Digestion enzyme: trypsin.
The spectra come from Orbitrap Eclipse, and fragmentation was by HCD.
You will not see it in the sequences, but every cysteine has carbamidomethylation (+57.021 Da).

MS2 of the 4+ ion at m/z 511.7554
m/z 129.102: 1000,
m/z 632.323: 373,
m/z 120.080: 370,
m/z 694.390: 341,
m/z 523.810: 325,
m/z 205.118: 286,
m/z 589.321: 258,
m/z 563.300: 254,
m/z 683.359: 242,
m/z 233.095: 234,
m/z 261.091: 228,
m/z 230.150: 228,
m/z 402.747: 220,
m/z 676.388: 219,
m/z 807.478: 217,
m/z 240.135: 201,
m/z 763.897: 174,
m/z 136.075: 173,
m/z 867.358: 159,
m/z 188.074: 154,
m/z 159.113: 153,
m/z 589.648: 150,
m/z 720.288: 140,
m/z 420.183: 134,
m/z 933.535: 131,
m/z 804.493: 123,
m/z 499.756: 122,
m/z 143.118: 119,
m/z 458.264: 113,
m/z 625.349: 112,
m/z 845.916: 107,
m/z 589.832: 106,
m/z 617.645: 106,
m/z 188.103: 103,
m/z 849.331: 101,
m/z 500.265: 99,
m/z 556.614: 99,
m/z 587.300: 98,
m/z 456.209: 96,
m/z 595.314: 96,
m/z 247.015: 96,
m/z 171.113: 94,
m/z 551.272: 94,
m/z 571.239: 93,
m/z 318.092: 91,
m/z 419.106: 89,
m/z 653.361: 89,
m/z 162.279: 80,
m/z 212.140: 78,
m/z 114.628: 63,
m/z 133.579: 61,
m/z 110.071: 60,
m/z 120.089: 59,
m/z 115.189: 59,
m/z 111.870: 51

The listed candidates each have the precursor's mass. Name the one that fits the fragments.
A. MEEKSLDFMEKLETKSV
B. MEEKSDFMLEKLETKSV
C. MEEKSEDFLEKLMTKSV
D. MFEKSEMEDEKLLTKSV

Option B.

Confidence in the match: 0.99
Explained peaks: 205.12 is y2 | 563.30 is y5 | 676.39 is y6 | 804.49 is y7 | 402.75 is y7++ | 933.54 is y8 | 523.81 is y9++ | 589.32 is y10++ | 763.90 is y13++ | 595.31 is y15+++ | 261.09 is b2 | 720.29 is b6 | 867.36 is b7 | 458.26 is y8-H2O++ | 849.33 is b7-H2O | 233.10 is a2 | 120.08 is imm(F)